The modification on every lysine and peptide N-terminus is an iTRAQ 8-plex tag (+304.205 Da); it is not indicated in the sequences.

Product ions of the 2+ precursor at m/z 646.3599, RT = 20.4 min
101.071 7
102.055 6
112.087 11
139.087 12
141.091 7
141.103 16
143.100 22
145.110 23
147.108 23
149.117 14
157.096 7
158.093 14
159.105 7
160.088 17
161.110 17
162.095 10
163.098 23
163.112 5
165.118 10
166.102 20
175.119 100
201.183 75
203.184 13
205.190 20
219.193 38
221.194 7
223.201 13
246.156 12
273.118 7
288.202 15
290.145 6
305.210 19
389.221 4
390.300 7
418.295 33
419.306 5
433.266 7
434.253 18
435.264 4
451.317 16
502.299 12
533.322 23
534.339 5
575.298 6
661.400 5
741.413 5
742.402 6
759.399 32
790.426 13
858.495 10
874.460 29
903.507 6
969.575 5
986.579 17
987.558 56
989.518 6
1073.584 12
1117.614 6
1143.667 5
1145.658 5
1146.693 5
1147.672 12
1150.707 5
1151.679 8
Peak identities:
175.119 → y1
418.295 → b1
759.399 → y6
533.322 → b2
305.210 → whole tag
158.093 → y1-17
790.426 → b4
502.299 → y4
112.087 → immonium R-17
273.118 → y2-17
101.071 → immonium Q
390.300 → a1
1117.614 → b7
102.055 → immonium E
290.145 → y2
903.507 → b5
Proposed sequence: IDQELVDR (secure, 99%)
PTMs: only the fixed ones | Chemical formula: C48[13C]7H94N15[15N]O19 | Precursor mass error: -2.6 ppm | Intensity explained: 31% | Bonds covered: 6 of 7 | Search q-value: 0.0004 | Measured neutral mass: 1290.705 Da

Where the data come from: The sample is from Acanthochromis polyacanthus. The sample: material: whole brain; time: juvenile, 5 weeks old; extract: protein, tryptic peptides, SCX fractionated; mixed channels: control and elevated CO2 (short-term, long-term, inter-generational) for sensitive and tolerant parental phenotypes. Digestion was done with trypsin. Which instrument? Q Exactive HF.